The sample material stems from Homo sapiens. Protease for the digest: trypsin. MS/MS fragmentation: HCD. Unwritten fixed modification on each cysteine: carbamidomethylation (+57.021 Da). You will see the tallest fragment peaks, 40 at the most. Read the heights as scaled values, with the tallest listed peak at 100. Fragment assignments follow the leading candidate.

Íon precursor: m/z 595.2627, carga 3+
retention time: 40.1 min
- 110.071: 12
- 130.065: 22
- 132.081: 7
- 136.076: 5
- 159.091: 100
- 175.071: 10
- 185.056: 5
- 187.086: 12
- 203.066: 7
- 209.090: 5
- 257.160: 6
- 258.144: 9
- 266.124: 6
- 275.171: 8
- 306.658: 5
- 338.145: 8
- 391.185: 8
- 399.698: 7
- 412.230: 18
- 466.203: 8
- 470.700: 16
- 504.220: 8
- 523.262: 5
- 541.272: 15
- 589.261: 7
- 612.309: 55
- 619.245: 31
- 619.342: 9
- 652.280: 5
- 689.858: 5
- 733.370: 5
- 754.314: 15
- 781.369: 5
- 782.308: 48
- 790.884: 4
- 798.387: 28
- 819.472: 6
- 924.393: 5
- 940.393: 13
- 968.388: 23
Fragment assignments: 110.07 = Imm-H, 136.08 = Imm-Y, 159.09 = Imm-W, 209.09 = b2-H2O, 257.16 = y2-H2O, 258.14 = y2-NH3, 266.12 = internal HQ, 275.17 = y2, 306.66 = y5++, 338.15 = internal AEH, 391.19 = y6-NH3++, 399.70 = y6++, 412.23 = y3, 466.20 = internal AEHQ, 504.22 = b5-H2O, 523.26 = y4-H2O, 541.27 = y4, 589.26 = parent-H2O+++, 612.31 = y5, 619.25 = b6-H2O, 782.31 = b7-H2O, 798.39 = y6, 968.39 = b8-H2O
ID: EPSAHDYWWAEHQK (90%)
Modified residues: none
Chemical formula: C82H106N22O24
Theoretical neutral mass: 1782.7750 Da
From protein: DNA-dependent metalloprotease SPRTN (SPRTN, Q9H040)
Protein positions: 190-203
Protein's organism: Homo sapiens